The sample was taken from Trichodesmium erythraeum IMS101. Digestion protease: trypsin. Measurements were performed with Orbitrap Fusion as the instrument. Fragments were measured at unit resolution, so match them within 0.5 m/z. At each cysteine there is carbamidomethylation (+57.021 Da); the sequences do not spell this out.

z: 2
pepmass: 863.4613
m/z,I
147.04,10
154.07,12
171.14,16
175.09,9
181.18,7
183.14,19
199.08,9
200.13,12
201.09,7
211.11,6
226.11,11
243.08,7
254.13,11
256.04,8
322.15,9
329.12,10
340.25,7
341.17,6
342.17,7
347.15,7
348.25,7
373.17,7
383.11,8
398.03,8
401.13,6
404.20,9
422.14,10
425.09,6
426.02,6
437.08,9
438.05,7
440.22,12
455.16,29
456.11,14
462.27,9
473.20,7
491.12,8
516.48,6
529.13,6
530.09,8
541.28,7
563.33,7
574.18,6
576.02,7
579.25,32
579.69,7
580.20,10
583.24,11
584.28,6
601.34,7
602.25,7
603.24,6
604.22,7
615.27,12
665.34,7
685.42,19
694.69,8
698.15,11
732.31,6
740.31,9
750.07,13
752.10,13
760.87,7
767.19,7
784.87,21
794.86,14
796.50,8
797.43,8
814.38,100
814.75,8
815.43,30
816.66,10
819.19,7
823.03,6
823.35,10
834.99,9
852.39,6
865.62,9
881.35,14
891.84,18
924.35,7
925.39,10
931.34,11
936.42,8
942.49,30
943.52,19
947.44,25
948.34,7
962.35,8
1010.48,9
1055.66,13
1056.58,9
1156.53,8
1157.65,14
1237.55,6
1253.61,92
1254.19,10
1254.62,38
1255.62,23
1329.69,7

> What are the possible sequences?
QAASDPTLQPILSAGTR
Estimated confidence: near certain, 99%

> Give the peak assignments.
175.09 = y1 +R, 404.20 = y4 +AGT, 491.12 = y5 +S, 604.22 = y6 +L, 814.38 = y8 +PI, 942.49 = y9 +Q, 1055.66 = y10 +L, 1156.53 = y11 +T, 579.25 = y11++, 1253.61 = y12 +P, 200.13 = b2 +QA, 796.50 = y8-H2O, 183.14 = b2-NH3, 254.13 = b3-NH3, 340.25 = b4-H2O, 455.16 = b5-H2O, 243.08 = a3, 943.52 = y9 M+1, 1056.58 = y10 M+1

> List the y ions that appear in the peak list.
y1, y4, y5, y6, y8, y9, y10, y11 and y12.